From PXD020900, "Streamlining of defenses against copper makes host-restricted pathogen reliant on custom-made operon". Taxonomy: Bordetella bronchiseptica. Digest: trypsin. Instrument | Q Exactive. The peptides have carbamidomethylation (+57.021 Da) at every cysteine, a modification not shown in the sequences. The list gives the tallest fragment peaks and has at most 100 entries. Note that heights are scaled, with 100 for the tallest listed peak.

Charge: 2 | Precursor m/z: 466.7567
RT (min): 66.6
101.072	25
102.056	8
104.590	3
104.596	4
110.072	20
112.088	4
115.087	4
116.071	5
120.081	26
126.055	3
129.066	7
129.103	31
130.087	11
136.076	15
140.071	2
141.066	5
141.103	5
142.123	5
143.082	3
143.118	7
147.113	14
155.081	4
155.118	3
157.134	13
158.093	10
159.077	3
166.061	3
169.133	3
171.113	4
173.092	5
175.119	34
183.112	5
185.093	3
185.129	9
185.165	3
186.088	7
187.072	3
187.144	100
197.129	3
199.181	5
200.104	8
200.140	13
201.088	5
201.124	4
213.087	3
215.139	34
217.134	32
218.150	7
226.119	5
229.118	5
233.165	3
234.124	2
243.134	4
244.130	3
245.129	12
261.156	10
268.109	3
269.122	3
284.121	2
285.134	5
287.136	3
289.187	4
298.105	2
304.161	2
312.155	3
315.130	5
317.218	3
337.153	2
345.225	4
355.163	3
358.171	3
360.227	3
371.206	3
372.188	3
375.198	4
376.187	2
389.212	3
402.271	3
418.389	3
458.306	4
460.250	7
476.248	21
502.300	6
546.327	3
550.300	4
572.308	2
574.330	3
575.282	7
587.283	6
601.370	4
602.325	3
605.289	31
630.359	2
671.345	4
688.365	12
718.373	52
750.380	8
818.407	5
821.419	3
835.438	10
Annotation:
175.119 → y1 +R
304.161 → y2 +E
375.198 → y3 +A
476.248 → y4 +T
605.289 → y5 +E
718.373 → y6 +I
215.139 → b2 +TL
158.093 → y1-NH3
287.136 → y2-NH3
358.171 → y3-NH3
587.283 → y5-H2O
197.129 → b2-H2O
187.144 → a2
102.056 → E immonium
112.088 → R-NH3 immonium
Best candidate: TLIETAER
Est. probability: 0.99
Other candidates: n/a
Bonds covered: 6 of 7
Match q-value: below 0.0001
Protein's organism: Bordetella bronchiseptica